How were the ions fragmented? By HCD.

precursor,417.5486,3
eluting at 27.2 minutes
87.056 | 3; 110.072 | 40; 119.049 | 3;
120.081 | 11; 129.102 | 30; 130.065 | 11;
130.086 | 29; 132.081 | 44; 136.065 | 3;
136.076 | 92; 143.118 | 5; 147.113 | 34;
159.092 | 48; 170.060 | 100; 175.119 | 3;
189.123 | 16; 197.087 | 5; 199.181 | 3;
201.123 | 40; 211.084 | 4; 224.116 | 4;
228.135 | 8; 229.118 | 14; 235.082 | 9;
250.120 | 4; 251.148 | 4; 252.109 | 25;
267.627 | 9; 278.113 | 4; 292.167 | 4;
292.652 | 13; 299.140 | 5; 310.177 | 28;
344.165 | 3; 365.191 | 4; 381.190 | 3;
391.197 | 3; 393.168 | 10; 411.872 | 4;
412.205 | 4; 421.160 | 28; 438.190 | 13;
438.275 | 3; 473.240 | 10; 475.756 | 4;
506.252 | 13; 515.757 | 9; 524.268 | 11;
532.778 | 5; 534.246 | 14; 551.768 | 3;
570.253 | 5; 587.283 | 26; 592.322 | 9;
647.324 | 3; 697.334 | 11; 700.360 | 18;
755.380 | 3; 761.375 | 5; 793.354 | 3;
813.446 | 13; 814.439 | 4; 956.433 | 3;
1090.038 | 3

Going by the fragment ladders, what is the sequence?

The neutral mass is 1249.624 Da for the 3+ precursor at m/z 417.5486.

y series, read from the C-terminus, beginning at water plus a proton (19.018):
y1 147.113: +128.095 = K
y2 310.177: +163.064 = Y
y3 473.240: +163.063 = Y
y4 587.283: +114.043 = N
y5 700.360: +113.077 = L/I
y6 813.446: +113.086 = L/I
MH+ minus the last y ion: 437.19 = an unresolved gap

What the steps support is [gap 437.19]LLNYYK; they leave the rest open. Mass does not tell L from I, so L stands for either.

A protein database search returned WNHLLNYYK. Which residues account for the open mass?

437.19 Da is WNH, whose residues add up to 437.181.
The peptide's calculated mass is 1249.624 Da.

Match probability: 99%
What each peak is:
87.056: imm. N
110.072: imm. H
129.102: y1-H2O
130.086: y1-NH3
136.076: imm. Y
147.113: y1
159.092: imm. W
211.084: b3-NH3^2
224.116: int. NH-CO
228.135: int. LN
250.120: int. NY-CO
251.148: int. HL
252.109: int. NH
267.627: b4-NH3^2
278.113: int. NY
292.167: y2-H2O
310.177: y2
365.191: int. NHL
381.190: b6-NH3^2
391.197: int. LNY
411.872: precursor-NH3^3
412.205: precursor-NH3^3 iso1
421.160: b3-NH3
438.190: b3
473.240: y3
475.756: y7^2
524.268: y8-NH3^2
532.778: y8^2
534.246: b4-NH3
570.253: y4-NH3
587.283: y4
647.324: b5-NH3
700.360: y5
761.375: b6-NH3
813.446: y6